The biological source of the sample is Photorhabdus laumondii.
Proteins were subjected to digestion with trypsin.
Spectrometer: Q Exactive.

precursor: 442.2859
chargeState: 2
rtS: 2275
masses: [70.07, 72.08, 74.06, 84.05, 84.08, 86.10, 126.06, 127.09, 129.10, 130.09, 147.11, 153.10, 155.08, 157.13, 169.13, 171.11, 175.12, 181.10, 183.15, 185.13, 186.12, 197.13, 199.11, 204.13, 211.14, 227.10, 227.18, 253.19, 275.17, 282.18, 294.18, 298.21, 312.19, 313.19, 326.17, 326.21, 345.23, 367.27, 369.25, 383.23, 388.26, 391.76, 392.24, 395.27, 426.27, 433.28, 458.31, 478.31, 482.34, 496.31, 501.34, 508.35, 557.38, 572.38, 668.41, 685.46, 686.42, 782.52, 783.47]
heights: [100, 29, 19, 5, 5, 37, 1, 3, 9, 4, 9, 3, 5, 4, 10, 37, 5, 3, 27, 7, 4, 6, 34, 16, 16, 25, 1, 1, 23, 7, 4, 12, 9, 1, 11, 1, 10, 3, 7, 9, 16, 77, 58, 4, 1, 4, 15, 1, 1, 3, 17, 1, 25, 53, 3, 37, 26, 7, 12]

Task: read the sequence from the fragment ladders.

Charge 2+ and m/z 442.2859 put the neutral mass of the precursor at 882.557 Da.

y ladder, starting at 19.018 for water plus a proton, read from the C-terminus:
y1 147.11: +128.09 = K
y2 204.13: +57.02 = G
y3 275.17: +71.04 = A
y4 388.26: +113.09 = L/I
y5 501.34: +113.08 = L/I
y6 572.38: +71.04 = A
y7 685.46: +113.08 = L/I
y8 782.52: +97.06 = P
Remaining mass between the last y ion and MH+: 101.04 = T

Series: b; read from: N-terminus; start: a proton (1.007):
b2 199.11: +198.10 = perhaps P + T (order unknown)
b3 312.19: +113.08 = L/I
b4 383.23: +71.04 = A
b5 496.31: +113.08 = L/I

The matched peptide is TPLAIIAGK, calculated mass 882.554 Da. Telling L from I takes more than these masses.

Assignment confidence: 99%
Peaks accounted for: 147.11 [y1]; 204.13 [y2]; 275.17 [y3]; 388.26 [y4]; 501.34 [y5]; 572.38 [y6]; 685.46 [y7]; 782.52 [y8]; 391.76 [y8^2]; 199.11 [b2]; 312.19 [b3]; 383.23 [b4]; 496.31 [b5]; 129.10 [y1-18]; 130.09 [y1-17]; 186.12 [y2-18]; 181.10 [b2-18]; 294.18 [b3-18]; 478.31 [b5-18]; 74.06 [a1]; 171.11 [a2]; 433.28 [precursor-18^2]; 157.13 [internal-LA-28]; 183.15 [internal-PL-28]; 185.13 [internal-LA]; 211.14 [internal-PL]; 227.18 [internal-II]; 282.18 [internal-PLA]; 298.21 [internal-LAI]; 369.25 [internal-AIIA]; 395.27 [internal-PLAI]; 508.35 [internal-PLAII]; 70.07 [immonium P]; 84.08 [immonium K-17]; 86.10 [immonium L/I]; 313.19 [b3 iso1]